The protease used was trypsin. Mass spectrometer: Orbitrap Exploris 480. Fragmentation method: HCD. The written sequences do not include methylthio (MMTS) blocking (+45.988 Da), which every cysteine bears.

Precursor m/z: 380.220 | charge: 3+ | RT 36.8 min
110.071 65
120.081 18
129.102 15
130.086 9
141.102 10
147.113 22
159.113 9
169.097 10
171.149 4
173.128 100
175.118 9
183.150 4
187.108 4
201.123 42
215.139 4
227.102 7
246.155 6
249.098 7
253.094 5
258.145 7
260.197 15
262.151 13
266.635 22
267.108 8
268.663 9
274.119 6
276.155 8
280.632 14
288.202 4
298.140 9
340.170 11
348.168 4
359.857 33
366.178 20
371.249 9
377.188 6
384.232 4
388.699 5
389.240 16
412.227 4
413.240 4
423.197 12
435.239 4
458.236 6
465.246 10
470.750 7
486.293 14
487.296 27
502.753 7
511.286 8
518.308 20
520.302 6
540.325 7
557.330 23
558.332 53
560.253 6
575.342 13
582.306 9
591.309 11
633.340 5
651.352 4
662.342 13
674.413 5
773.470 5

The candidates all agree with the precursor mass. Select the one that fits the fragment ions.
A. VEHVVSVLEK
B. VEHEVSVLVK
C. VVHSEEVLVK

A (VEHVVSVLEK). The number of matched b and y ions is 9 for A, 4 for B and 3 for C.

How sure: 99%
Peak labels:
  110.071 immonium H
  201.123 a2
  557.330 y5-H2O
  147.113 y1
  366.178 b3
  389.240 y3
  129.102 y1-H2O
  575.342 y5
  465.246 b4
  130.086 y1-NH3
  276.155 y2
  511.286 y9-H2O++
  258.145 y2-H2O
  773.470 y7
  674.413 y6
  633.340 b6-H2O
  348.168 b3-H2O
  651.352 b6